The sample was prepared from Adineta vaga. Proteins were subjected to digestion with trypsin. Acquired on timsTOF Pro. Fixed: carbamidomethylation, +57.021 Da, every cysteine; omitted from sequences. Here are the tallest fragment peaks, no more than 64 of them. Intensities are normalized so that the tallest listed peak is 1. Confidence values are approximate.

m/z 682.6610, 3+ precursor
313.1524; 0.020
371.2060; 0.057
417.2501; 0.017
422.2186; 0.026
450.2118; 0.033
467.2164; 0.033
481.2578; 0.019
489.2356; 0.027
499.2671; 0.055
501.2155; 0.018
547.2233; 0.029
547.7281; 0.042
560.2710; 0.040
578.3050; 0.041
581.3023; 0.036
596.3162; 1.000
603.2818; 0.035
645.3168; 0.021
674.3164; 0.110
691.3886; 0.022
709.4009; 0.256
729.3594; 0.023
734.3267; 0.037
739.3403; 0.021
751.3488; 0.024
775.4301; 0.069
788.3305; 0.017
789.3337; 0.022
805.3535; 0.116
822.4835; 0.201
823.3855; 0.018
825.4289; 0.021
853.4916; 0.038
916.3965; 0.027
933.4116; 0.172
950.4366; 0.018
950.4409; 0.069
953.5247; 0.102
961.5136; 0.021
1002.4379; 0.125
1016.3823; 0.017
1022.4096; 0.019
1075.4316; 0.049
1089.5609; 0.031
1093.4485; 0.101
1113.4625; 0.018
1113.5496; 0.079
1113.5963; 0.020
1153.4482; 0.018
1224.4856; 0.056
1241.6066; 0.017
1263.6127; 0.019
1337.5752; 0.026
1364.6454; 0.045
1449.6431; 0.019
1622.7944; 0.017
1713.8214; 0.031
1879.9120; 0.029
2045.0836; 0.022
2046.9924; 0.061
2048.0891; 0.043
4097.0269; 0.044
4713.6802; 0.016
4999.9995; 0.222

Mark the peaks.
371.2060 (y3 +SHK), 499.2671 (y4 +Q), 596.3162 (y5 +P), 709.4009 (y6 +I), 822.4835 (y7 +L), 953.5247 (y8 +M), 1113.5496 (y9 +C), 1241.6066 (y10 +Q), 560.2710 (b5), 674.3164 (b6 +N), 805.3535 (b7 +M), 933.4116 (b8 +Q), 1093.4485 (b9 +C), 1224.4856 (b10 +M), 1337.5752 (b11 +L), 950.4366 (b16^2), 481.2578 (y4-H2O), 578.3050 (y5-H2O), 691.3886 (y6-H2O), 788.3305 (b7-NH3), 916.3965 (b8-NH3), 1075.4316 (b9-H2O), 313.1524 (int. PQS), 450.2118 (int. PQSH), 489.2356 (int. PYLD), 603.2818 (int. PYLDN)

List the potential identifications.
- APYLDNMQCMLIPQSHK: almost certain, 98%